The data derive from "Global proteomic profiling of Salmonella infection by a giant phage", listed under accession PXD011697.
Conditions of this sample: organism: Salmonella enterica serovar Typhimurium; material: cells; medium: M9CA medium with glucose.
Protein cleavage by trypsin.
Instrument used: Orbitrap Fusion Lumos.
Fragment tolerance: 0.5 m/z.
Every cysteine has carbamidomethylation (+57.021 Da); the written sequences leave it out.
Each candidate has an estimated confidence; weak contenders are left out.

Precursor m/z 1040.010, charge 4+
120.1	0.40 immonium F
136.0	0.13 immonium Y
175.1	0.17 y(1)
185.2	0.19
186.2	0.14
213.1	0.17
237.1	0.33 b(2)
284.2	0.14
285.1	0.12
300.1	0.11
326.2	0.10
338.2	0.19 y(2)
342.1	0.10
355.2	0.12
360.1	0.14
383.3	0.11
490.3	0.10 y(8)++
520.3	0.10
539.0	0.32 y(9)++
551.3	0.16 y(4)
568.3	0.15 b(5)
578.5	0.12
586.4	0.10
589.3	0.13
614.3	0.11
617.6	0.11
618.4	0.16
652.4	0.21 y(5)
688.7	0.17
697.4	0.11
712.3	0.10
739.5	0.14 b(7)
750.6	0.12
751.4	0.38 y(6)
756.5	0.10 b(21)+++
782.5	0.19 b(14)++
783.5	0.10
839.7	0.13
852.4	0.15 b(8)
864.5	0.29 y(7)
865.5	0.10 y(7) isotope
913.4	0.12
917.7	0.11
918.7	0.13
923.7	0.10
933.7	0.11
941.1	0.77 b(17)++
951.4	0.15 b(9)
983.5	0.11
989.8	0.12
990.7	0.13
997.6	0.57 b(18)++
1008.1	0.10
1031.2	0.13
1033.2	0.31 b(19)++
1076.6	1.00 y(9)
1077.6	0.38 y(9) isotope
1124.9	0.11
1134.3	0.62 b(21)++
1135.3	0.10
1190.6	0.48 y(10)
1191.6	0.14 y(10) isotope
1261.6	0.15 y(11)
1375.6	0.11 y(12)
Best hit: VHDTDGNLVFTHNLDSDIASDLFGVVNANPDIVTNVYR
Confidence in the match: secure, 99%
Other possibilities: none
Formula: C182H278N50O62 | Calculated mass: 4156.0138 Da | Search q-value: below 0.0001 | Neutral mass: 4156.011 Da | Stretches of unproven order: V1-H2, D3-D5, G6-N7, F10-L14, D15-D17, S20-D21, L22-V26, N35-V36